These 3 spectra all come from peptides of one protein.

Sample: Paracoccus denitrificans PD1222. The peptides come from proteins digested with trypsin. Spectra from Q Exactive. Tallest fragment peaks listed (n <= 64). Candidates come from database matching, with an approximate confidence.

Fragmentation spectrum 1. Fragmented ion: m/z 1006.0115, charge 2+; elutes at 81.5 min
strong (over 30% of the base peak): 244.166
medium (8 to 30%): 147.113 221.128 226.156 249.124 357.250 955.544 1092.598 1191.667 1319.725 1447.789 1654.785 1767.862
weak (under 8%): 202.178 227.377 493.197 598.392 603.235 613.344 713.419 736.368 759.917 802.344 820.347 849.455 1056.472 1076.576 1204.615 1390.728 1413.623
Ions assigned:
y1 147.113
a2 221.128
y2-H2O 226.156
y2 244.166
b2 249.124
y3 357.250
b4 493.197
y5 598.392
b6-H2O 603.235
y6 713.419
y15^2 759.917
b9-H2O 802.344
b9 820.347
y8 955.544
b11 1056.472
y9 1092.598
y10 1191.667
y12 1319.725
b14 1413.623
y14 1447.789
b16 1654.785
b17 1767.862
First choice: TFEDAGAGAVHLEDQLLPK (secure)

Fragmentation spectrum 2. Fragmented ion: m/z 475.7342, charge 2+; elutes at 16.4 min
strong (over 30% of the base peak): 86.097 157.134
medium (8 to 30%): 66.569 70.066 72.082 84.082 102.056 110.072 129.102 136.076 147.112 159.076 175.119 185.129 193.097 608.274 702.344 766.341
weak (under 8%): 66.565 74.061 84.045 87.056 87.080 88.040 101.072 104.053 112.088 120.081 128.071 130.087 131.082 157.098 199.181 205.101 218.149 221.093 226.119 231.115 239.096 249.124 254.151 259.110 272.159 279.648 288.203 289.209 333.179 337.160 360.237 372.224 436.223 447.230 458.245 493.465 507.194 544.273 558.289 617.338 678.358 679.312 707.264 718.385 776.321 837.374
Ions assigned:
Imm-K-NH3 84.082
Imm-L/I 86.097
Imm-D 88.040
Imm-M 104.053
y1-H2O 129.102
y1-NH3 130.087
internal AS-CO 131.082
y1 147.112
a2 157.134
internal AS 159.076
b2 185.129
y2 218.149
b3-H2O 254.151
b3 272.159
y4-CH4SO 372.224
y4 436.223
y6-CH4SO 544.273
y6 608.274
y7 679.312
y8-CH4SO 702.344
y8 766.341
y9 837.374
First choice: LASAGDM(ox)AAK (secure)

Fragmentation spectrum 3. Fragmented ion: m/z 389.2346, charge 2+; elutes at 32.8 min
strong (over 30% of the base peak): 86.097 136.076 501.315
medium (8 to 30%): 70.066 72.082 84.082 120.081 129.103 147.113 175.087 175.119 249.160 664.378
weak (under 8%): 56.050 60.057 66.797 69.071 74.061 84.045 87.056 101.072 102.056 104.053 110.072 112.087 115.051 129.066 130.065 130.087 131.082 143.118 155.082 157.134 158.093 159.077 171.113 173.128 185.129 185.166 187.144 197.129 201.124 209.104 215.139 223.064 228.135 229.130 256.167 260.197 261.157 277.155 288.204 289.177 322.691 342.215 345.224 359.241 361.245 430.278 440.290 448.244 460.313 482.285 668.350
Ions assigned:
Imm-L/I 86.097
Imm-R-NH3 112.087
Imm-Y 136.076
internal AL-CO 157.134
y1-NH3 158.093
y1 175.119
internal AL 185.129
y2-NH3 229.130
a2 249.160
internal AAL 256.167
b2 277.155
y3-NH3 342.215
y3 359.241
y4 430.278
y5 501.315
y6 664.378
First choice: LYAALAR (secure)

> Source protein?
Methylisocitrate lyase (Pden_1346, A1B1Q6).

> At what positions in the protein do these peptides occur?
TFEDAGAGAVHLEDQLLPK (110-128), LASAGDMAAK (138-147), LYAALAR (256-262).

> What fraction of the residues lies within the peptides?
Sequence coverage is 12% (36 of 304 residues).